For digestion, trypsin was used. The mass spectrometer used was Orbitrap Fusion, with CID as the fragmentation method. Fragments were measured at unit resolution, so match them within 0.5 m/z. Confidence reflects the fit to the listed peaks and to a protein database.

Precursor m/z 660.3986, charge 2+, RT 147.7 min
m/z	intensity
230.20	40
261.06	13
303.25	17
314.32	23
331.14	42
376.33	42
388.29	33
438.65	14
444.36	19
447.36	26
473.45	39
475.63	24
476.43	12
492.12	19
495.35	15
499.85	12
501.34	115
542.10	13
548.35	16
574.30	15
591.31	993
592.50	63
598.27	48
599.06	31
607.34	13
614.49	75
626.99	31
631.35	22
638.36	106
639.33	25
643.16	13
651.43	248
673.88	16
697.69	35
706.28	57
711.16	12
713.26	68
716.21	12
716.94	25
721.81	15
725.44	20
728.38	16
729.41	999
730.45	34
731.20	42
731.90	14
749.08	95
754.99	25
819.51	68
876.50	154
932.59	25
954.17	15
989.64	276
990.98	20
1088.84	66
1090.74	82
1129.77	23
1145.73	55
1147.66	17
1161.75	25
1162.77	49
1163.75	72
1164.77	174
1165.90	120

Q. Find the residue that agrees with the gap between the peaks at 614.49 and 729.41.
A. Taking the difference yields 114.92, in agreement with aspartate (D), residue mass 115.03.

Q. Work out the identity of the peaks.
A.
388.29 → b2
444.36 → y4
473.45 → a3
501.34 → b3
591.31 → y5
592.50 → y5 13C
614.49 → b4
651.43 → prec-H2O^2+
706.28 → y6
729.41 → b5
730.45 → b5 13C
819.51 → y7
876.50 → b6
932.59 → y8
989.64 → y9 or b7
1145.73 → b9

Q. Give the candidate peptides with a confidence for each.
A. (+229.16)-TGLLDFLVGR
Conf.: confident